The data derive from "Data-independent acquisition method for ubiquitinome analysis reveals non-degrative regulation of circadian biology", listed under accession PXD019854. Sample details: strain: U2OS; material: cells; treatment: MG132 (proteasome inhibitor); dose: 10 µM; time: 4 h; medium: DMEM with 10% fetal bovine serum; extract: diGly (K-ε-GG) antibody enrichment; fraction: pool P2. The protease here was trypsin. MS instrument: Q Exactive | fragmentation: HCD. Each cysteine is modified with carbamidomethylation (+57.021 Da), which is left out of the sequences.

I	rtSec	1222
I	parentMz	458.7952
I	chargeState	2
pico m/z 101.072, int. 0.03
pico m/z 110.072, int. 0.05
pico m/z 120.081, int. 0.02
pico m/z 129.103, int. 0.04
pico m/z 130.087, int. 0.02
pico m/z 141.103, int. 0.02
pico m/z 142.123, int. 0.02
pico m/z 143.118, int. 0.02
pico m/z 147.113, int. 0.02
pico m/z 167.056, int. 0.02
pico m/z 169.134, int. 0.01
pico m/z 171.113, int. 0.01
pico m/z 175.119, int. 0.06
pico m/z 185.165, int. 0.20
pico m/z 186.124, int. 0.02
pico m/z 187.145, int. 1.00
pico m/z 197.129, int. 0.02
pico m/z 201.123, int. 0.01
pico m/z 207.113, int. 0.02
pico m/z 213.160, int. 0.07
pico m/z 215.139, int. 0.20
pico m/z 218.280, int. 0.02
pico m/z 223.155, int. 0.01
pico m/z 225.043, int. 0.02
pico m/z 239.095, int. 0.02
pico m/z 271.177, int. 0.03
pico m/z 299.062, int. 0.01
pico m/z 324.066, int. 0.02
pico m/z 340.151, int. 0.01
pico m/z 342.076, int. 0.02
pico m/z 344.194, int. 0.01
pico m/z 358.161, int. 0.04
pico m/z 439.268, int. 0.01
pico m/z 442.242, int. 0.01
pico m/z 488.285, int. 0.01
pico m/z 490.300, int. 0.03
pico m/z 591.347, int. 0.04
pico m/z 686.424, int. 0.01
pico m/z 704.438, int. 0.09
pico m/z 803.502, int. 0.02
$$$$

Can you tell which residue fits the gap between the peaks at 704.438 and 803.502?
The difference is 99.064, which corresponds to valine (V), residue mass 99.068.

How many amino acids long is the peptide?
7 residues.

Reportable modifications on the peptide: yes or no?
Affirmative: a diglycine remnant of ubiquitin on K5.

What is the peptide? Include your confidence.
IVLTK(+114.04)TK [confident, 99%]

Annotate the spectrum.
185.165: a2, 704.438: y5, 213.160: b2, 591.347: y4, 129.103: y1-H2O, 490.300: y3, 130.087: y1-NH3, 803.502: y6, 147.113: y1, 686.424: y5-H2O

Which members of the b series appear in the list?
b2.

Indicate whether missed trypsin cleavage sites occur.
None were missed.

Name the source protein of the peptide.
NudC domain-containing protein 2 (NUDCD2, Q8WVJ2), residues 87 to 93.